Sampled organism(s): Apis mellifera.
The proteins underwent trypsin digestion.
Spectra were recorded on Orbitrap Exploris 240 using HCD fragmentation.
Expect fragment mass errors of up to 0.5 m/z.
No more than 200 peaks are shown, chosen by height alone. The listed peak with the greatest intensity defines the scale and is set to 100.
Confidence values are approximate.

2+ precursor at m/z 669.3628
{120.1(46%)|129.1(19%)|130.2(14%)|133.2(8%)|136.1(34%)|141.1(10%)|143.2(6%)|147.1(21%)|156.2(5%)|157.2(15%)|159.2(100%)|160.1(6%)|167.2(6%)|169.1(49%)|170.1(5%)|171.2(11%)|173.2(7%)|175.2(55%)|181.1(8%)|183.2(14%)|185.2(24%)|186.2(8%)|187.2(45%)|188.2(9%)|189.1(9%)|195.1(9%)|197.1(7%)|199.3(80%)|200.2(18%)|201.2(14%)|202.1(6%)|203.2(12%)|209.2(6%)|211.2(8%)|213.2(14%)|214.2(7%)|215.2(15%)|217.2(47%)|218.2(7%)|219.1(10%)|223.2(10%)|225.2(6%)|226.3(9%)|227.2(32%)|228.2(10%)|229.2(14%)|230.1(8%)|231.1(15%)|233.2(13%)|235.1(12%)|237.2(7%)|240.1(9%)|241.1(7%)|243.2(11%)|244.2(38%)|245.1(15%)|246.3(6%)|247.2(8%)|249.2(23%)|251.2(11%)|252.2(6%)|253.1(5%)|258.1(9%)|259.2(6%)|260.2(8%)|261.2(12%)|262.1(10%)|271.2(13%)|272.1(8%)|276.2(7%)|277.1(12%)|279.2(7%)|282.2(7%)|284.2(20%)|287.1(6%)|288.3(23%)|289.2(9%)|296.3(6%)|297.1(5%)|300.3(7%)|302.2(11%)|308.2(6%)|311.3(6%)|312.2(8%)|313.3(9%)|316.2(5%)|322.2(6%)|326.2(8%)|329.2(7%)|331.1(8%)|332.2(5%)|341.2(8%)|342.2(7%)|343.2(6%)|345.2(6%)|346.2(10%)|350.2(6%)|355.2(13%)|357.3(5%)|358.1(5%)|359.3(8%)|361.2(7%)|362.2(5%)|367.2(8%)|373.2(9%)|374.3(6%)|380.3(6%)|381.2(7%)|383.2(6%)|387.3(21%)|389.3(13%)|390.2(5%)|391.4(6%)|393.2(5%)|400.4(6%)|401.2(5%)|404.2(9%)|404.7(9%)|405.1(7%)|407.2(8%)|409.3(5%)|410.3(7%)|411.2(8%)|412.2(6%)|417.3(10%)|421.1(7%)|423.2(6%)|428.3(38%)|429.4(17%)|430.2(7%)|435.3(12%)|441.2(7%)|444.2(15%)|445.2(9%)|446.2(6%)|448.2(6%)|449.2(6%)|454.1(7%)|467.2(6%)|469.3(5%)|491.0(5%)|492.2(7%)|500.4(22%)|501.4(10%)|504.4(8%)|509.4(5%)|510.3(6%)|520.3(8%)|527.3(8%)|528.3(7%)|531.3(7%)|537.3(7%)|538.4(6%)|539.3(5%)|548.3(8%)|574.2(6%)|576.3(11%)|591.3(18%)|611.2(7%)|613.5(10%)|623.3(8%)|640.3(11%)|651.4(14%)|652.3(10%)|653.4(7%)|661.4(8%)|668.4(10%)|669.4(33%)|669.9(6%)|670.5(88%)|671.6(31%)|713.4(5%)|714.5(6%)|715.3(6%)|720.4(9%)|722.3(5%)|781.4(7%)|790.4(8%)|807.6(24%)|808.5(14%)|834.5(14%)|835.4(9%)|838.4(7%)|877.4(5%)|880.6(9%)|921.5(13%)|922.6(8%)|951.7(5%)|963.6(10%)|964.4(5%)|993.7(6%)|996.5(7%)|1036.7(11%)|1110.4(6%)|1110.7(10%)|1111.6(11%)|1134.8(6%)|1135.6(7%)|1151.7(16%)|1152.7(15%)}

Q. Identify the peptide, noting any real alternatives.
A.
* SVDDNHGLLVIR (confident, 99%)

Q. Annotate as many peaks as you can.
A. 157.2: y1-H2O+ | 159.2: a2+ | 169.1: b2-H2O+ | 175.2: y1+ | 187.2: b2+ | 271.2: y2-NH3+ | 284.2: b3-H2O+ | 288.3: y2+ | 302.2: b3+ | 387.3: y3+ | 417.3: b4+ | 500.4: y4+ | 501.4: y4+ isotope | 531.3: b5+ | 576.3: y10++ | 613.5: y5+ | 807.6: y7+ | 808.5: y7+ isotope | 838.4: b8+ | 921.5: y8+ | 922.6: y8+ isotope | 1036.7: y9+ | 1151.7: y10+ | 1152.7: y10+ isotope

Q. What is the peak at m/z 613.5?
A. At m/z 613.5 the ion is y5+, which denotes the last 5 residues (LLVIR), charge 1+.

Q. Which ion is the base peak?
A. The peak at m/z 159.2 belongs to a2+, i.e. the first 2 residues (SV), charge 1+, minus CO.

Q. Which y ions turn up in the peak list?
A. y1, y2, y3, y4, y5, y7, y8, y9 and y10.